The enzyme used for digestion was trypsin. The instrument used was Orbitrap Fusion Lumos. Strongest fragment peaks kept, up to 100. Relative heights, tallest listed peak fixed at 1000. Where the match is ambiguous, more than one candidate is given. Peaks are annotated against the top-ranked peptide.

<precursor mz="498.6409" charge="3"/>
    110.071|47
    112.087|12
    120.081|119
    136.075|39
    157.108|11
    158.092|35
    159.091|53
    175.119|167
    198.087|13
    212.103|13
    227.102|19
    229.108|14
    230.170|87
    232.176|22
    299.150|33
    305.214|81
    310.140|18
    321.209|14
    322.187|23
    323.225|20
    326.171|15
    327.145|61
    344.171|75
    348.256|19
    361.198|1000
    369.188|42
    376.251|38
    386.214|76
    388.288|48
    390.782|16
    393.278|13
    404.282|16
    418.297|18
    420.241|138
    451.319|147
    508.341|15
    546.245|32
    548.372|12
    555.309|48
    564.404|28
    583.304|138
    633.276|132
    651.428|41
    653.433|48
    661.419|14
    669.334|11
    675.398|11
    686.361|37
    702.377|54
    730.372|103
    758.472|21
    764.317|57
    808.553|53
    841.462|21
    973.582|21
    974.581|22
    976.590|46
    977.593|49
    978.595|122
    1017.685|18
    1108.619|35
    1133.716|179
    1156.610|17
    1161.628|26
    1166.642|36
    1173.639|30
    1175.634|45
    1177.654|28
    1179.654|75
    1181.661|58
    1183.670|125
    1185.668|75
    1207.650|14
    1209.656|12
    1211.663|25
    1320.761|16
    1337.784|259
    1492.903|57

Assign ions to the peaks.
y1+ (175.119); y2+ (361.198); y5+ (686.361); b1+ (376.251); b2+ (808.553); b5+ (1133.716); y1-H2O+ (157.108); y1-NH3+ (158.092); y2-NH3+ (344.171); y5-NH3+ (669.334); a1+ (348.256); internal PLD (326.171); internal K[+304.2071]PLD (758.472); imm. R-NH3 (112.087); imm. W (159.091); whole tag (305.214)

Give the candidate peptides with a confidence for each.
[+304.2071]-AK[+304.2071]PLDWR
Posterior probability: 0.85
Lower-ranked matches: another sequence or form (0.15)

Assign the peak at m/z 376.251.
At m/z 376.251 the ion is b1+, which denotes the first residue (A), charge 1+.

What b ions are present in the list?
b1, b2 and b5.

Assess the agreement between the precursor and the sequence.
The deviation from the calculated m/z of 498.6410 is -0.2 ppm.

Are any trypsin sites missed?
No site was missed.